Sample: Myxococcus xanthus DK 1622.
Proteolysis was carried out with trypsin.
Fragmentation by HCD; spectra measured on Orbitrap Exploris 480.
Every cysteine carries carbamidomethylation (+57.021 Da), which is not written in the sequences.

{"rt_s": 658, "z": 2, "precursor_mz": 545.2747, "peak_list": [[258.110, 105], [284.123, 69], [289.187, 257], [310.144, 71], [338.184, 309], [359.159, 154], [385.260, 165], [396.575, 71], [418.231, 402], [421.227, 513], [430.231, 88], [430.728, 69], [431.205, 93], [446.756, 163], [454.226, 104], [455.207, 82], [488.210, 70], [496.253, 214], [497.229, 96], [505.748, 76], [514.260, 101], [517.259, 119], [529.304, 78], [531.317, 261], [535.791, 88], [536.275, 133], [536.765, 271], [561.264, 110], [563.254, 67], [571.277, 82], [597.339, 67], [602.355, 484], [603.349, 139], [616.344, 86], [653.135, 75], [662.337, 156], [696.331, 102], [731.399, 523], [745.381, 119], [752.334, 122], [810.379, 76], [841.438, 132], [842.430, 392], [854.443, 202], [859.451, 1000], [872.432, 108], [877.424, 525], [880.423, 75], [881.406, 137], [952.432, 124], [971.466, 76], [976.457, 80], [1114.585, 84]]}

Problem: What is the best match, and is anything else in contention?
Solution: TEQEAIEAAK, 99%

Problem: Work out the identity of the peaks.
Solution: y3 at 289.187, y4 at 418.231, y5 at 531.317, y6 at 602.355, y7 at 731.399, y8 at 859.451, y8(2+) at 430.231, b3 at 359.159, y8-H2O at 841.438, y8-NH3 at 842.430, y8-H2O(2+) at 421.227, y9-NH3 at 971.466, precursor-H2O(2+) at 536.275, precursor-NH3(2+) at 536.765, int(EQ) at 258.110